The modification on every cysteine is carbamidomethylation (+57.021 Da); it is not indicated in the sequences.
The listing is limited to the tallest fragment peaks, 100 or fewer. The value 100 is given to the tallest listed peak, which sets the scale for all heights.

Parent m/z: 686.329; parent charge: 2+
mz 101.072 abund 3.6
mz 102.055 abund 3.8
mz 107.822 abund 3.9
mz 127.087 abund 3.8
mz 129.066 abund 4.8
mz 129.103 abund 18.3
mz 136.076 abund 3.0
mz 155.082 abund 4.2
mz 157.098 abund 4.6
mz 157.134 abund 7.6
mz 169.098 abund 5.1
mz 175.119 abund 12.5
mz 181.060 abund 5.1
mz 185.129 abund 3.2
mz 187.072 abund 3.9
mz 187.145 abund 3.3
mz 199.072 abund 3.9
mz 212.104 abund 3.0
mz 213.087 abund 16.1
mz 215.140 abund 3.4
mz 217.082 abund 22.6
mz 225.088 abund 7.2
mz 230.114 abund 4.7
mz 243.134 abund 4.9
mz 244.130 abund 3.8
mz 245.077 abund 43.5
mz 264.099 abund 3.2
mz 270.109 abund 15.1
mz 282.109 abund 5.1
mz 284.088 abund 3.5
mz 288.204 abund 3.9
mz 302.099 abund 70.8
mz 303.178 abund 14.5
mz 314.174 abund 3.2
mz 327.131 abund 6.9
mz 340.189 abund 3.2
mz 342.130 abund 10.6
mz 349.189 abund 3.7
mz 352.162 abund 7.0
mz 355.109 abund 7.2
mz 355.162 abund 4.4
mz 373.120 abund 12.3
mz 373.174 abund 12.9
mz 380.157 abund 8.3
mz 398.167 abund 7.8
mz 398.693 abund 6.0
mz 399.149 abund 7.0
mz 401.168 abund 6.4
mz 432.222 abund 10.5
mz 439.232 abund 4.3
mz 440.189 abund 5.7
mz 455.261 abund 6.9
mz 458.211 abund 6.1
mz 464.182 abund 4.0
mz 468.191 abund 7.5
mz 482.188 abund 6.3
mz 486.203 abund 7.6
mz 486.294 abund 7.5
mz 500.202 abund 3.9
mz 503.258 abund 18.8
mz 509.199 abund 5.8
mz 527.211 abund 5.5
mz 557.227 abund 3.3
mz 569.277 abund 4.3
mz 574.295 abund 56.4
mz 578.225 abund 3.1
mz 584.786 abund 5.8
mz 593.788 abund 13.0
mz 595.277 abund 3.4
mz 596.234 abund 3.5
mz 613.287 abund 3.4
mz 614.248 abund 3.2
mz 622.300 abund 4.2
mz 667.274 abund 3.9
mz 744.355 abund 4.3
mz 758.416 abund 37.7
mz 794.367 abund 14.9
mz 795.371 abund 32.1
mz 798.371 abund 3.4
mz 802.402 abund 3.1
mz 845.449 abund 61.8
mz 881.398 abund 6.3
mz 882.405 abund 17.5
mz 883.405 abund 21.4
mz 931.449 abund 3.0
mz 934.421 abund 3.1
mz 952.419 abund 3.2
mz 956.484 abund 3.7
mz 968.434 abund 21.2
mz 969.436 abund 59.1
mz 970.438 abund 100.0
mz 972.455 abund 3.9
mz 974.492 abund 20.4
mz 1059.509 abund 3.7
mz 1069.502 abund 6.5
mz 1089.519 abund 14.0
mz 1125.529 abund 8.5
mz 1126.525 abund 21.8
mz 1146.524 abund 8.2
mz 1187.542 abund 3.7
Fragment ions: 175.119 is y1 +R | 303.178 is y2 +Q | 432.222 is y3 +E | 503.258 is y4 +A | 574.295 is y5 +A | 758.416 is y7 +AI | 845.449 is y8 +S | 974.492 is y9 +E | 1089.519 is y10 +D | 593.788 is y11^2 +P | 622.300 is y12^2 +G | 129.066 is b2 +AG | 398.167 is b5 +GPD | 527.211 is b6 +E | 614.248 is b7 +S | 798.371 is b9 +AI | 956.484 is y9-H2O | 584.786 is y11-H2O^2 | 380.157 is b5-H2O | 509.199 is b6-H2O | 596.234 is b7-H2O | 667.274 is b8-H2O | 101.072 is a2 | 212.104 is GGP internal | 270.109 is GPD internal | 327.131 is GGPD internal | 342.130 is PDE internal | 399.149 is GPDE internal | 500.202 is PDESA internal | 613.287 is PDESAI internal | 102.055 is imm E
Interpretation: AGGPDESAIAAEQR [almost certain]
PTMs: none
Explained intensity: 34%
Cleavages seen: 11 of 13
Measured neutral mass: 1370.643 Da
Residues the ladder does not order: A1-G2, A8-I9
Looks chimeric with: DEGVSSPEETYR/2 at m/z 684.80, with 245.077 is b2 | 302.099 is b3 | 401.168 is b4 | 439.232 is y3 | 794.367 is y6 | 881.398 is y7 | 968.434 is y8

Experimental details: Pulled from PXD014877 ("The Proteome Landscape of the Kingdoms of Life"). Recorded for this sample: organism: Gallus gallus; fraction: high-pH fraction 7. The digesting enzyme was trypsin. How were the spectra acquired? On Q Exactive, using HCD.